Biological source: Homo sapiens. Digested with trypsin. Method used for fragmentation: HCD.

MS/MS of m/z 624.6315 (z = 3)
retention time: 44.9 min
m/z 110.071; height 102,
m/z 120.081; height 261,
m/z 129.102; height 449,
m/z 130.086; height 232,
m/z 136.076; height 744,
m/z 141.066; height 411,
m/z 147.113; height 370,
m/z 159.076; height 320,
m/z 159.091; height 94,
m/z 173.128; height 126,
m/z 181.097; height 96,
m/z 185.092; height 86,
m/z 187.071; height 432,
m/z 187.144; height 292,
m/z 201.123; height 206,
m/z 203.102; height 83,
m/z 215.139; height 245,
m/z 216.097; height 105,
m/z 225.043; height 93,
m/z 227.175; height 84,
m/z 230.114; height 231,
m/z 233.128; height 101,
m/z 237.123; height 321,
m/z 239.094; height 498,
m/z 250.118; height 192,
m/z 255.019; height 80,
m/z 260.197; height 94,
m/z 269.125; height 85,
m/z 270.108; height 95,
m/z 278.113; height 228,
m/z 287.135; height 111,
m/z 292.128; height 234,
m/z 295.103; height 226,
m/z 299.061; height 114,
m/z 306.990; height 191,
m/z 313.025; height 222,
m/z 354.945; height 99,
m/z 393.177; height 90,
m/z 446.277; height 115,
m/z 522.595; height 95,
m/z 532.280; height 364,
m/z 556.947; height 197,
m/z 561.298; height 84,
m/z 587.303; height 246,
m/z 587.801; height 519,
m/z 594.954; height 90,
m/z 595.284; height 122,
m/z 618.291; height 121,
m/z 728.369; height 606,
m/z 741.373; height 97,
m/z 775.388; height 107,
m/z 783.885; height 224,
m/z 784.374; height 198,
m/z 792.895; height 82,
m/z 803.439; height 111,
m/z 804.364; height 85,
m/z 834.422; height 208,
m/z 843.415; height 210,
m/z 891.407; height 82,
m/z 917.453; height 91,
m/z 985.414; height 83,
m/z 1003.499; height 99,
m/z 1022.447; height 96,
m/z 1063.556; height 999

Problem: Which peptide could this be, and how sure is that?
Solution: ADTQ(+0.98)TYQPYNKDWIK
Certainty: 0.95
Alternatives: none close

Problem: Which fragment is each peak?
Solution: y1-H2O (129.102) | y1-NH3 (130.086) | imm Y (136.076) | y1 (147.113) | a2 (159.076) | imm W (159.091) | b2 (187.071) | YN-CO internal (250.118) | y2 (260.197) | b3-H2O (270.108) | YN internal (278.113) | YQ internal (292.128) | TYQ internal (393.177) | y3 (446.277) | y8^2 (532.280) | y4 (561.298) | y9-H2O^2 (587.303) | y9-NH3^2 (587.801) | PYNKD internal (618.291) | y11^2 (728.369) | y12-H2O^2 (783.885) | y12-NH3^2 (784.374) | y12^2 (792.895) | y6 (803.439) | PYNKDW internal (804.364) | y13^2 (843.415) | y8 (1063.556)

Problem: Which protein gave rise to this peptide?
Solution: Enhancer of rudimentary homolog (ERH, P84090), residues 74 to 88.

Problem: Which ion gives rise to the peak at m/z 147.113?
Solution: m/z 147.113 is assigned as y1, that is, the last residue (K), charge 1+.

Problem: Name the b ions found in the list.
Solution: b2.

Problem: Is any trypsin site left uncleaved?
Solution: 1: after K11.